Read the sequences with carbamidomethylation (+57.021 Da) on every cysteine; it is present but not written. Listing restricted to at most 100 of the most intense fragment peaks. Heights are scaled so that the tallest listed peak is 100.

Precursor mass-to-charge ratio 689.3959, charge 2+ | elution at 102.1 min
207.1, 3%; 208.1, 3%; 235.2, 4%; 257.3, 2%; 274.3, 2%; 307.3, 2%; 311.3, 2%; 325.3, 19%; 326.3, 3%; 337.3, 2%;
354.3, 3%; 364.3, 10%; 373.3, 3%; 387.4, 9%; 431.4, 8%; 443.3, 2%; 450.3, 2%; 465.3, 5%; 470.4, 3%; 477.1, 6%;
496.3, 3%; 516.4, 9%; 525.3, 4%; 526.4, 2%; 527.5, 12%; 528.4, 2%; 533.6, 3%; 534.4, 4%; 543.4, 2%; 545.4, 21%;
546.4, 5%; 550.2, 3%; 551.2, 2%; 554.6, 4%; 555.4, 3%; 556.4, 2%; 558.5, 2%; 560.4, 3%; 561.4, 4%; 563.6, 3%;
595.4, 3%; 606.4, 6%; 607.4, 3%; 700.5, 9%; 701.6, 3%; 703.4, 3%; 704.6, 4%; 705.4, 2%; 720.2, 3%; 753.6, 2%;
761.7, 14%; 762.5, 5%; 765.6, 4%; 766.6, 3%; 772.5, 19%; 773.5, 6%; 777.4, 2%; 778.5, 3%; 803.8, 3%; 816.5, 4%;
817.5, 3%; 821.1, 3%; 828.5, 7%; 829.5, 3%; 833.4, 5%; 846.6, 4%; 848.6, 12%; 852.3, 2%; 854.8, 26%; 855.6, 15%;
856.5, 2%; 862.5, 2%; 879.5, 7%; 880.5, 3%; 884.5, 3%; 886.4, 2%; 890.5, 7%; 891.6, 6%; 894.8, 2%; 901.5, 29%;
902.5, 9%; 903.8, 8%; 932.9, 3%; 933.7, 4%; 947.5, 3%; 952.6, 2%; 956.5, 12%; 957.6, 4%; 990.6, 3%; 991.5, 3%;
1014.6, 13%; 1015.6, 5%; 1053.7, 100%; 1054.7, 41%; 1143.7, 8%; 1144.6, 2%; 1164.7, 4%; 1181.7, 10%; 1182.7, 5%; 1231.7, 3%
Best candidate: PVQPQQLAEIVR
Posterior probability: 99%
Elemental formula: C61H104N18O18
Monoisotopic mass: 1376.7776 Da
Matched intensity: 38%
Backbone bonds with an ion: 8 of 11
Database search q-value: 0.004
From protein: Two-component system response regulator (B9G79_11315, A0A1Z3N9F3)
Species: Bdellovibrio bacteriovorus
Measured neutral mass: 1376.777 Da
Fragment ions: y9 1053.7, y9 13C 1054.7, b3 325.3, y8 956.5, y9^2 527.5, y10 1181.7, y4 516.4, y6 700.5, y3 387.4, y7 828.5, y10 13C 1182.7, y8 13C 957.6, y10-NH3 1164.7, b9 991.5, y7 13C 829.5, y6 13C 701.6, y2 274.3, y2-NH3 257.3, b8 862.5, b3-H2O 307.3

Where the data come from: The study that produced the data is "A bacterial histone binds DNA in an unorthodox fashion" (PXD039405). Proteins were cut into peptides with trypsin. Frag. method: CID. Fragment masses are of low resolution, good to about 0.5 m/z.